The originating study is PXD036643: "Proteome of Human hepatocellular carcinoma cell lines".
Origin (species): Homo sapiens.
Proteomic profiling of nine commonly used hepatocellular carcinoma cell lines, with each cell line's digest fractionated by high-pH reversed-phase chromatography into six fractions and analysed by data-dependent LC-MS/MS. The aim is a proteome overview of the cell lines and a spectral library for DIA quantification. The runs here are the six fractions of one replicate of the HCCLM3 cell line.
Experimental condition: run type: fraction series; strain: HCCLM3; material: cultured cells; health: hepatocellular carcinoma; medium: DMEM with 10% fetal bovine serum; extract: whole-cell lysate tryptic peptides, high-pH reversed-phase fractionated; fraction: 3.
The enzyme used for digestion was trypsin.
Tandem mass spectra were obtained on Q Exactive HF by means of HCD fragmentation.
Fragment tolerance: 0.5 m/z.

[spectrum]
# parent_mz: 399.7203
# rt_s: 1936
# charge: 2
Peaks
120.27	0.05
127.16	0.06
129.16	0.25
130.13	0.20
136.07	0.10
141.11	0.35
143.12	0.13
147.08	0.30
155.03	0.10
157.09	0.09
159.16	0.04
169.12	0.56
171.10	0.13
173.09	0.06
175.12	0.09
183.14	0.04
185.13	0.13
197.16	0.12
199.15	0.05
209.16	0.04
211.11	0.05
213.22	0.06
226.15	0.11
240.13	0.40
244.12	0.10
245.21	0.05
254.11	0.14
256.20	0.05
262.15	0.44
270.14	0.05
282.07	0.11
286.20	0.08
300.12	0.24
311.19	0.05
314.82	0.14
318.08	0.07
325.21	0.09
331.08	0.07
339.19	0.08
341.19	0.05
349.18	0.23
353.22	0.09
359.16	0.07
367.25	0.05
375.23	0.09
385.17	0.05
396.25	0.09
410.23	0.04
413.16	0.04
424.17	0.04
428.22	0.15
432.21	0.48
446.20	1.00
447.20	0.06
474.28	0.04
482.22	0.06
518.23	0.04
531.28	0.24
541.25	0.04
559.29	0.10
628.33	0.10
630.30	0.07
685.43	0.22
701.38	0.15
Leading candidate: PAALPSDK
Reliability: 0.99
Lower-ranked matches: none
Theoretical neutral mass: 797.4283 Da
Share of listed intensity explained: 56%
Bond coverage: 7 of 7
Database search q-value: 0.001
Protein: Sterol 26-hydroxylase, mitochondrial (CYP27A1, Q02318)
Organism: Homo sapiens
Measured neutral mass: 797.426 Da
Cleavage: one end was not made by the enzyme
Ions assigned: 147.08 (y1 +K), 262.15 (y2 +D), 349.18 (y3 +S), 446.20 (y4 +P), 559.29 (y5 +L), 630.30 (y6 +A), 701.38 (y7 +A), 169.12 (b2 +PA), 240.13 (b3 +A), 353.22 (b4 +L), 129.16 (y1-H2O), 244.12 (y2-H2O), 331.08 (y3-H2O), 428.22 (y4-H2O), 541.25 (y5-H2O), 432.21 (b5-H2O), 141.11 (a2), 325.21 (a4), 447.20 (y4 isotope)